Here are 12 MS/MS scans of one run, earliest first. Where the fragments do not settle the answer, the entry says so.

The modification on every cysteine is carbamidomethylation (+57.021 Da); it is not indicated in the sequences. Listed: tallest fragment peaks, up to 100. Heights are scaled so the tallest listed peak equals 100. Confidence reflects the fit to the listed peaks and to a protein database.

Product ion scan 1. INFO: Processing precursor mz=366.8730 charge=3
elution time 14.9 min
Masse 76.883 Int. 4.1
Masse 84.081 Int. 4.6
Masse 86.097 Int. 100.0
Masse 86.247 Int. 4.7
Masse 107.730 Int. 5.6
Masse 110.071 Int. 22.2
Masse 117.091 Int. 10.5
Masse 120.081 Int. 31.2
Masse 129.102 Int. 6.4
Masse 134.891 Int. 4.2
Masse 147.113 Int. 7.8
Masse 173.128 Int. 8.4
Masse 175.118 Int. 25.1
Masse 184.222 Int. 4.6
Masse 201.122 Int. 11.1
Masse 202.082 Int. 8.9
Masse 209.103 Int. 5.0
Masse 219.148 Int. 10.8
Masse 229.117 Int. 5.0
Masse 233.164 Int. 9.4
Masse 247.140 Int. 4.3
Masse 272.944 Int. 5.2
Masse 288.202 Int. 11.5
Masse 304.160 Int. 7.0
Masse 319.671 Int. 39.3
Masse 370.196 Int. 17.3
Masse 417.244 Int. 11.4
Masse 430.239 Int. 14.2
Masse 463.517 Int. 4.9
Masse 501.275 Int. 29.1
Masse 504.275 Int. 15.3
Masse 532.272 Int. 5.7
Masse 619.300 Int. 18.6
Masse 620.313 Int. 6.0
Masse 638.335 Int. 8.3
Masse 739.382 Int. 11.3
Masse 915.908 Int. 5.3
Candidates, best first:
  IFVTHASPAR [very high, 99%]
Peak identities:
| m/z | ion |
|---|---|
| 86.097 | Imm-L/I |
| 110.071 | Imm-H |
| 120.081 | Imm-F |
| 173.128 | internal VT-CO |
| 175.118 | y1 |
| 201.122 | internal VT |
| 209.103 | internal HA |
| 233.164 | a2 |
| 319.671 | y6(2+) |
| 370.196 | y7(2+) |
| 430.239 | y4 |
| 501.275 | y5 |
| 638.335 | y6 |
| 739.382 | y7 |

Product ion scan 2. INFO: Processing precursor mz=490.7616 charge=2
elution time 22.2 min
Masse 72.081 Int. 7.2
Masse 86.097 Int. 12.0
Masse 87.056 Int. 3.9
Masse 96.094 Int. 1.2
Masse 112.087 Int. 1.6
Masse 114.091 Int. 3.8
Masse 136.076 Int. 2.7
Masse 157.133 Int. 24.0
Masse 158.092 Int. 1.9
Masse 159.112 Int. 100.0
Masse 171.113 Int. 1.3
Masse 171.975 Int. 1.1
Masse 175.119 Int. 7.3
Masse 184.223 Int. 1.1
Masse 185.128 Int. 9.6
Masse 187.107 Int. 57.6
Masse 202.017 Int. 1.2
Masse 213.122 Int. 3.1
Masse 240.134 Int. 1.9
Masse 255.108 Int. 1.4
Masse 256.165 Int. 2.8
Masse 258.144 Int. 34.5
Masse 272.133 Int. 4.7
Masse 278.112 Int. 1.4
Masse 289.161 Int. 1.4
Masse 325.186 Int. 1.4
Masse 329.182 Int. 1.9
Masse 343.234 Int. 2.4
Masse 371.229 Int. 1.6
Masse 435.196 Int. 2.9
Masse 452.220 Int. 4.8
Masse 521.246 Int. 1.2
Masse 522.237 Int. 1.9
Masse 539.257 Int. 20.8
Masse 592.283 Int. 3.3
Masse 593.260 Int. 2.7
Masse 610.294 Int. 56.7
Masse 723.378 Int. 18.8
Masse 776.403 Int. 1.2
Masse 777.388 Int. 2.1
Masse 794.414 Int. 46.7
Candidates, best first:
  SVAIASYNR [very high, 99%]
Peak identities:
| m/z | ion |
|---|---|
| 72.081 | Imm-V |
| 86.097 | Imm-L/I |
| 87.056 | Imm-N |
| 112.087 | Imm-R-NH3 |
| 136.076 | Imm-Y |
| 157.133 | internal AI-CO |
| 158.092 | y1-NH3 |
| 159.112 | a2 |
| 171.113 | internal VA |
| 175.119 | y1 |
| 185.128 | internal AI |
| 187.107 | b2 |
| 240.134 | b3-H2O |
| 256.165 | internal AIA |
| 258.144 | b3 |
| 272.133 | y2-NH3 |
| 278.112 | internal YN |
| 289.161 | y2 |
| 343.234 | a4 |
| 371.229 | b4 |
| 435.196 | y3-NH3 |
| 452.220 | y3 |
| 521.246 | y4-H2O |
| 539.257 | y4 |
| 592.283 | y5-H2O |
| 610.294 | y5 |
| 723.378 | y6 |
| 776.403 | y7-H2O |
| 777.388 | y7-NH3 |
| 794.414 | y7 |

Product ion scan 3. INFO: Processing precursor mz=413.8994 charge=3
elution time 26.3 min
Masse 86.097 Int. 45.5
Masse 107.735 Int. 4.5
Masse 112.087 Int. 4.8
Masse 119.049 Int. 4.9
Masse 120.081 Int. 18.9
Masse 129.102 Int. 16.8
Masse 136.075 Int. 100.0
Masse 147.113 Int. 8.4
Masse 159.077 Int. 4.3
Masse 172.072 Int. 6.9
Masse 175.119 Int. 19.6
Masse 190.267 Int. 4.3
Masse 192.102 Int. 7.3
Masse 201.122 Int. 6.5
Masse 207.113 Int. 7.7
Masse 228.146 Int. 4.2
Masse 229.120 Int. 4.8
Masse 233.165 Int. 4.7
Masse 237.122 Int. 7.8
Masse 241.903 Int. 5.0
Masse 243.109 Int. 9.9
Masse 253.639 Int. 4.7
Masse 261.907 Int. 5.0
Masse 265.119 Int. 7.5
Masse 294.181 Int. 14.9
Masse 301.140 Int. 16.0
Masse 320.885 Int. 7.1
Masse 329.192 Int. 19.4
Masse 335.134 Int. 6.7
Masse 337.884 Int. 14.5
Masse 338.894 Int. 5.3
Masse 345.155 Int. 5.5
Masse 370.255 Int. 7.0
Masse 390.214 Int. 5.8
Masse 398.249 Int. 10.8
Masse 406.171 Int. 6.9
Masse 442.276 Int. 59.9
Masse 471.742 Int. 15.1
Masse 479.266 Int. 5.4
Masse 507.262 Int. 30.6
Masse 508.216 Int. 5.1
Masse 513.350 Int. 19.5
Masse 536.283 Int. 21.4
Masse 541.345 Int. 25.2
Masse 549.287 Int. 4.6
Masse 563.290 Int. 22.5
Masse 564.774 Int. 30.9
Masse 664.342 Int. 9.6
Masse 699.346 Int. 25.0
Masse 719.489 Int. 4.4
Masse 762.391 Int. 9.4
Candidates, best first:
  RATIVYGNAFK [very high, 99%]
Peak identities:
| m/z | ion |
|---|---|
| 86.097 | Imm-L/I |
| 112.087 | Imm-R-NH3 |
| 120.081 | Imm-F |
| 129.102 | y1-H2O |
| 136.075 | Imm-Y |
| 147.113 | y1 |
| 172.072 | internal GN |
| 228.146 | b2 |
| 243.109 | internal GNA |
| 294.181 | y2 |
| 329.192 | b3 |
| 335.134 | internal YGN |
| 406.171 | internal YGNA |
| 442.276 | b4 |
| 479.266 | y4 |
| 513.350 | a5 |
| 536.283 | y5 |
| 541.345 | b5 |
| 699.346 | y6 |

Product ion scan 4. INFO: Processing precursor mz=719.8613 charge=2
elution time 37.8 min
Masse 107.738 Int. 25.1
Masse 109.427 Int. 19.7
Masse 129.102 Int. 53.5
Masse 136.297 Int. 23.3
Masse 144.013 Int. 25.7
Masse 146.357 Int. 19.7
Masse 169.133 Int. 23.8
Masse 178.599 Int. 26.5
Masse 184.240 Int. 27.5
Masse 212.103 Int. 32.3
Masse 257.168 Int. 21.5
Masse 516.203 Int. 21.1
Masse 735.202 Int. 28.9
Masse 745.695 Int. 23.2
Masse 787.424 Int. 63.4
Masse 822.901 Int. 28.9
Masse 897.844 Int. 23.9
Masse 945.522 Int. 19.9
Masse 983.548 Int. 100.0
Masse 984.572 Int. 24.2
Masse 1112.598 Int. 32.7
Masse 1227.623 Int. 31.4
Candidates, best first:
  NPDEPVPTVEVSR [high, 90%]
Peak identities:
| m/z | ion |
|---|---|
| 212.103 | b2 |
| 787.424 | y7 |
| 983.548 | y9 |
| 1112.598 | y10 |
| 1227.623 | y11 |

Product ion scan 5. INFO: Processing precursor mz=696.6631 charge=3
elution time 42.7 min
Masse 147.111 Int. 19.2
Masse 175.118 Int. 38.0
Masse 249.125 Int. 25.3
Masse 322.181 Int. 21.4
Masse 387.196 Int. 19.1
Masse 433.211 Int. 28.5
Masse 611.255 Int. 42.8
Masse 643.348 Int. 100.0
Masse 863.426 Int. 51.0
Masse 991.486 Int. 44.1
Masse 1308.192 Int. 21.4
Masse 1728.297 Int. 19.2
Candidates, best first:
  HAAEMAINQMQGYPIGNSR [high, 90%]
Peak identities:
| m/z | ion |
|---|---|
| 175.118 | y1 |
| 322.181 | y6(2+) |
| 433.211 | y4 |
| 611.255 | b6 |
| 643.348 | y6 |
| 863.426 | y8 |
| 991.486 | y9 |

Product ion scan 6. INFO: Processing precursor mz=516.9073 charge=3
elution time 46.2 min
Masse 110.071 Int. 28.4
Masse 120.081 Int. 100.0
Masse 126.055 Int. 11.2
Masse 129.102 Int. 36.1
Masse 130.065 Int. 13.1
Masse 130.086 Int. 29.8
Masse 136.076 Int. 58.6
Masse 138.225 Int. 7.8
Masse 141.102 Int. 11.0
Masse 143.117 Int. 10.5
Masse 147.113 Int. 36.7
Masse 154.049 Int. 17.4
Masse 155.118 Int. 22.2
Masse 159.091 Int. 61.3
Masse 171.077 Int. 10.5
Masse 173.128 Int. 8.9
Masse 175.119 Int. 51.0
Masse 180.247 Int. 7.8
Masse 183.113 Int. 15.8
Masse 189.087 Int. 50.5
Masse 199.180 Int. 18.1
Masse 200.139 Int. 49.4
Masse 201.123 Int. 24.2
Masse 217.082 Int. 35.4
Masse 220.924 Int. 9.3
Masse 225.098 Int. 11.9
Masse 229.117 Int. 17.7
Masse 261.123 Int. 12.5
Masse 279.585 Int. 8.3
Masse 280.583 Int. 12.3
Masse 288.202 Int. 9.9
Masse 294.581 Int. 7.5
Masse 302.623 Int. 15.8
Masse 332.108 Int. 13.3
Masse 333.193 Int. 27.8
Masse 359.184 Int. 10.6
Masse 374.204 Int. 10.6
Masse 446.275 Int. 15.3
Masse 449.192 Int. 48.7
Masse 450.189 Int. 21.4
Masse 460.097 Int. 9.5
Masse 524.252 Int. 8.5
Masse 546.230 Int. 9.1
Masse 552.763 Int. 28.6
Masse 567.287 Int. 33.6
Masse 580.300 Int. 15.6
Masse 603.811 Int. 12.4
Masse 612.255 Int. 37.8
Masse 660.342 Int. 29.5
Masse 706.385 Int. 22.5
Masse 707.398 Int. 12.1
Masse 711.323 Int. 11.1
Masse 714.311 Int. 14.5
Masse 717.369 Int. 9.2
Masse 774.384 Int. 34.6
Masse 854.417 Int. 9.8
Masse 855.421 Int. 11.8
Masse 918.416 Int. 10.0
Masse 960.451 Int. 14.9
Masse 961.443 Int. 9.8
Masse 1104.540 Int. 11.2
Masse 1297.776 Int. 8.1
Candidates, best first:
  SEDLGSWGHEYIR [very high, 99%]
Peak identities:
| m/z | ion |
|---|---|
| 110.071 | Imm-H |
| 136.076 | Imm-Y |
| 159.091 | Imm-W |
| 175.119 | y1 |
| 189.087 | a2 |
| 217.082 | b2 |
| 288.202 | y2 |
| 332.108 | b3 |
| 359.184 | y5(2+) |
| 524.252 | y8(2+) |
| 552.763 | y9(2+) |
| 580.300 | y4 |
| 717.369 | y5 |
| 774.384 | y6 |
| 960.451 | y7 |
| 1104.540 | y9 |

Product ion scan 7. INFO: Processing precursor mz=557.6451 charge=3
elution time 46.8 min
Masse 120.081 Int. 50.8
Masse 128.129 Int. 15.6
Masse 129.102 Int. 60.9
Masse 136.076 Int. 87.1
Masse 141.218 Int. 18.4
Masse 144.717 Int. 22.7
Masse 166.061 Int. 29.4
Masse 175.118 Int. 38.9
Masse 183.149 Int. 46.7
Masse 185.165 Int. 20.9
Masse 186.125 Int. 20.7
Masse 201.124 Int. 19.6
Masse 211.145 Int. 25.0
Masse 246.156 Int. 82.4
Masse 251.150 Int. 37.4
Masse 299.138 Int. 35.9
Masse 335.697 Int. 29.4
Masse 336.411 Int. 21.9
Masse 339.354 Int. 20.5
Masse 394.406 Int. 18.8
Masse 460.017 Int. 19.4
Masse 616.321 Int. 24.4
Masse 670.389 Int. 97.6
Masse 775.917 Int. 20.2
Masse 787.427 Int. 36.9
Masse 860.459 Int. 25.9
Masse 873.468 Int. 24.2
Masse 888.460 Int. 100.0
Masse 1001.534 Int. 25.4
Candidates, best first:
  VAYRPATELPLVDAR [high, 90%]
Peak identities:
| m/z | ion |
|---|---|
| 136.076 | Imm-Y |
| 175.118 | y1 |
| 183.149 | internal LP-CO |
| 211.145 | internal LP |
| 246.156 | y2 |
| 335.697 | y6(2+) |
| 670.389 | y6 |
| 860.459 | a8 |
| 888.460 | b8 |
| 1001.534 | b9 |

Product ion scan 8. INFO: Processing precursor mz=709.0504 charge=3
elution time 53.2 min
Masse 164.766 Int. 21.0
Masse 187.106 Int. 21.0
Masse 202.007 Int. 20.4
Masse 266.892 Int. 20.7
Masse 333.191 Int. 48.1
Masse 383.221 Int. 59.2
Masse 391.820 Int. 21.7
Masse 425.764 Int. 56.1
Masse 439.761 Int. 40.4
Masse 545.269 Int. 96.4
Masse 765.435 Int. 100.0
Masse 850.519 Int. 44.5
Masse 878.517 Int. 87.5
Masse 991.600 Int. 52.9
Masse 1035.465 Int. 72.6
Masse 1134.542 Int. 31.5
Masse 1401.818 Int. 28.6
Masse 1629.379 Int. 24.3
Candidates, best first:
  IGRPLNNLIVSTSSQPDWK [high, 90%]
Peak identities:
| m/z | ion |
|---|---|
| 187.106 | internal VS |
| 333.191 | y2 |
| 383.221 | b7(2+) |
| 439.761 | b8(2+) |
| 545.269 | y4 |
| 765.435 | b7 |
| 850.519 | a8 |
| 878.517 | b8 |
| 991.600 | b9 |
| 1035.465 | y9 |
| 1134.542 | y10 |

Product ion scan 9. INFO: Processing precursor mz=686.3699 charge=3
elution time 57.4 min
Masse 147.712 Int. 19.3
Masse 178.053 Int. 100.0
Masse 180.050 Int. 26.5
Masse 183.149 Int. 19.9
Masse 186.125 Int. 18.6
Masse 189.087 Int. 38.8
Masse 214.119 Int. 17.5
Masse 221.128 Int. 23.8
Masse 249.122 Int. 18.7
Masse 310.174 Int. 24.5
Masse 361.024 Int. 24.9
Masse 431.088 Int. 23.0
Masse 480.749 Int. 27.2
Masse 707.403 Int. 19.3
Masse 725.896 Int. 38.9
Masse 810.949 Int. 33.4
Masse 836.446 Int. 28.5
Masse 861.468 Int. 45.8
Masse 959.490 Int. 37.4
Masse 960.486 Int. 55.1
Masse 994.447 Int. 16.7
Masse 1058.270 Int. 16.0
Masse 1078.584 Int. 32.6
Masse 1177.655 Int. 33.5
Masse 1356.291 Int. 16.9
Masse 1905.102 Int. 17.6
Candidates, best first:
  STFTGISSVVNKEGVAGLYK [high, 90%]
Peak identities:
| m/z | ion |
|---|---|
| 189.087 | b2 |
| 310.174 | y2 |
| 707.403 | y7 |
| 725.896 | y14(2+) |
| 810.949 | y16(2+) |
| 836.446 | y8 |
| 861.468 | y17(2+) |
| 1078.584 | y10 |
| 1177.655 | y11 |

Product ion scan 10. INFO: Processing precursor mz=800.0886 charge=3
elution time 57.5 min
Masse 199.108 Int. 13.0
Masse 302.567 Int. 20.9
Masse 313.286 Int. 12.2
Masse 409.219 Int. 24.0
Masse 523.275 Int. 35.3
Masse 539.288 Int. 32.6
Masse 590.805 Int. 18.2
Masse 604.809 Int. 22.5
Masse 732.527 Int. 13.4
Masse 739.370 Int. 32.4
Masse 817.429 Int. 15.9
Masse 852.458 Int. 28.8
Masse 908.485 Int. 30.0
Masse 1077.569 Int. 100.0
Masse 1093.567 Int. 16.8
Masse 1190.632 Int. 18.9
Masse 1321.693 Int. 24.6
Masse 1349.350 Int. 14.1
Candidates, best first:
  LDPTRPVEHYLPQLAATSAYR [high, 90%]
Peak identities:
| m/z | ion |
|---|---|
| 199.108 | internal PT |
| 409.219 | y3 |
| 523.275 | b9(2+) |
| 539.288 | y10(2+) |
| 604.809 | b10(2+) |
| 739.370 | y7 |
| 852.458 | y8 |
| 908.485 | b8 |
| 1077.569 | y10 |
| 1321.693 | b11 |

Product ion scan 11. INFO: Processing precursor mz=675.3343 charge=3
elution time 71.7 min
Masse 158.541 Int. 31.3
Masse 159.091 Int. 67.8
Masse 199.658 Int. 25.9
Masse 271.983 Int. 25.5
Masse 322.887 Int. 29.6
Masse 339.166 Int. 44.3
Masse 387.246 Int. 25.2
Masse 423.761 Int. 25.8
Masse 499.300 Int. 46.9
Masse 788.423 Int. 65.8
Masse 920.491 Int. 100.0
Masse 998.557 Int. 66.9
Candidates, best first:
  FSDAAGYQWPLTSTPNRL [low, 60%]
Peak identities:
| m/z | ion |
|---|---|
| 159.091 | Imm-W |
| 499.300 | y4 |
| 788.423 | y7 |
| 998.557 | y9 |

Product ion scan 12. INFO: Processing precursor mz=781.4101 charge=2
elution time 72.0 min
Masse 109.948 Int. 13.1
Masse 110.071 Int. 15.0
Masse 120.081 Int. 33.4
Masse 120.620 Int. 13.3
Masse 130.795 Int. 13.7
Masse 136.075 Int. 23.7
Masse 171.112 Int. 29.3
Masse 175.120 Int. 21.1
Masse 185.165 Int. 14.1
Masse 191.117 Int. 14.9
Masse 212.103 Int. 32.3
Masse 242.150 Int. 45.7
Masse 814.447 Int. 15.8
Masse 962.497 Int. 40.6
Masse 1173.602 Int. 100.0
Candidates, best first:
  AVAFPNPNAIFSASR [high, 90%]
Peak identities:
| m/z | ion |
|---|---|
| 120.081 | Imm-F |
| 171.112 | b2 |
| 175.120 | y1 |
| 212.103 | internal PN |
| 242.150 | b3 |
| 962.497 | y9 |
| 1173.602 | y11 |

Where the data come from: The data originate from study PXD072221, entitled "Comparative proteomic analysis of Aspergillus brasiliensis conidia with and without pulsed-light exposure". The sample under study is from Aspergillus brasiliensis CBS 101740. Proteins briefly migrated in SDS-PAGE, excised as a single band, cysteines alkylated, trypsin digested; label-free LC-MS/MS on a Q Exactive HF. The peptides come from proteins digested with trypsin. Instrument for these spectra: Q Exactive HF.